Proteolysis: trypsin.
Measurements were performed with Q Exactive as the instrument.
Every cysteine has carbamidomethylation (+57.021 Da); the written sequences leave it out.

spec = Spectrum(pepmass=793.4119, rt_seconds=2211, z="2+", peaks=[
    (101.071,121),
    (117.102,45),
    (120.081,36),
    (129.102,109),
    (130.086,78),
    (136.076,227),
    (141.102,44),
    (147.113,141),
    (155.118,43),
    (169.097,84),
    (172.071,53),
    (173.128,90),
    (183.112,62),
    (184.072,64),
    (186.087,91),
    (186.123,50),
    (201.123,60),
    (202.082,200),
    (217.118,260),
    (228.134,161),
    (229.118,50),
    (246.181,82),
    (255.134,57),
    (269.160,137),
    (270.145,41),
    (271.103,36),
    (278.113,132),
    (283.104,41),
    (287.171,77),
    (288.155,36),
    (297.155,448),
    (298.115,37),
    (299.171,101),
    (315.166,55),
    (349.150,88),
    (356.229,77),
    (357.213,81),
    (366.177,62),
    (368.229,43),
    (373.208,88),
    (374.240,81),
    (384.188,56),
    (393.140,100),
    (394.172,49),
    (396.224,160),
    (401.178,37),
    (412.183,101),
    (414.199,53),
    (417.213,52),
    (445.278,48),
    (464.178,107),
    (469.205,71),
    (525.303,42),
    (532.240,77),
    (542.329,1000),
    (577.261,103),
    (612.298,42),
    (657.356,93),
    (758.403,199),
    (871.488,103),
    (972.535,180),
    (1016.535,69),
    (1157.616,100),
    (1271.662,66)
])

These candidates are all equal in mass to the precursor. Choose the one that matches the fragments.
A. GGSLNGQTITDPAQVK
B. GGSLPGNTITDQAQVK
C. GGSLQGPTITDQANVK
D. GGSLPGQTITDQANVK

Answer: A
Series b and y, matched ions: 13 for A, 7 for B, 5 for C and 5 for D.

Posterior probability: 99%
Peak identities: y5 542.329 | b4-H2O 297.155 | b3 202.082 | y7 758.403 | y9 972.535 | LN internal 228.134 | PAQV internal 396.224 | y1 147.113 | imm Q 101.071 | y1-H2O 129.102 | y8 871.488 | b5-NH3 412.183 | AQV internal 299.171 | y11 1157.616 | y6 657.356 | GQ internal 186.087 | SL-CO internal 173.128 | PA internal 169.097 | y2 246.181 | y3 374.240 | y3-NH3 357.213 | y1-NH3 130.086 | y3-H2O 356.229 | a4 287.171 | b6-NH3 469.205 | y12 1271.662 | b3-H2O 184.072 | SL-H2O internal 183.112 | SL internal 201.123 | b4 315.166 | NG internal 172.071 | y4 445.278 | PA-CO internal 141.102 | y5-NH3 525.303 | NGQT internal 401.178